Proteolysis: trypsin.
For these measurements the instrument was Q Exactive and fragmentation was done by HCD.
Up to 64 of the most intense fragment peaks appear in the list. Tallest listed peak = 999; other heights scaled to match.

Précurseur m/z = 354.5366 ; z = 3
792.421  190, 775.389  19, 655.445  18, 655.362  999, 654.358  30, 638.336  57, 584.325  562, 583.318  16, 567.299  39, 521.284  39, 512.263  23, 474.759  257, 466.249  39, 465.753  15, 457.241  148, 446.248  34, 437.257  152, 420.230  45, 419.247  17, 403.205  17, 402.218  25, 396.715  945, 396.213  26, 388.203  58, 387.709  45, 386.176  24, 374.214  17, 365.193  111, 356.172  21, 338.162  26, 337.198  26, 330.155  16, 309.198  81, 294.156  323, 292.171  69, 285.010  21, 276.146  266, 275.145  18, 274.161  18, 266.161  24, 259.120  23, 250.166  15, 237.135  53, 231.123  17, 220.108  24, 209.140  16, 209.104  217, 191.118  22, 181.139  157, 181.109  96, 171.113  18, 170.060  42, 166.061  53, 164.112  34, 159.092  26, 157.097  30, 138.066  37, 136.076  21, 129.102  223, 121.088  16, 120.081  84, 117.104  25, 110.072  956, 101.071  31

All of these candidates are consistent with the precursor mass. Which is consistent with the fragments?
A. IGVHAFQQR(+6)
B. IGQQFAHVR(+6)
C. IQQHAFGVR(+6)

Option A. b and y ions matched to peaks: 10 for A, 5 for B and 2 for C.

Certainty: 0.99
Assignments:
* 101.071 = Q immonium
* 110.072 = H immonium
* 120.081 = F immonium
* 129.102 = internal GV-CO
* 157.097 = internal GV
* 164.112 = y1-NH3
* 171.113 = b2
* 181.109 = internal HA-CO
* 181.139 = y1
* 209.104 = internal HA
* 209.140 = internal VH-CO
* 237.135 = internal VH
* 292.171 = y2-NH3
* 294.156 = internal GVH
* 309.198 = y2
* 356.172 = internal HAF
* 365.193 = internal GVHA
* 388.203 = y6-NH3²⁺
* 396.715 = y6²⁺
* 419.247 = y3-H2O
* 420.230 = y3-NH3
* 437.257 = y3
* 446.248 = y7²⁺
* 466.249 = y8-NH3²⁺
* 474.759 = y8²⁺
* 567.299 = y4-NH3
* 584.325 = y4
* 638.336 = y5-NH3
* 655.362 = y5
* 775.389 = y6-NH3
* 792.421 = y6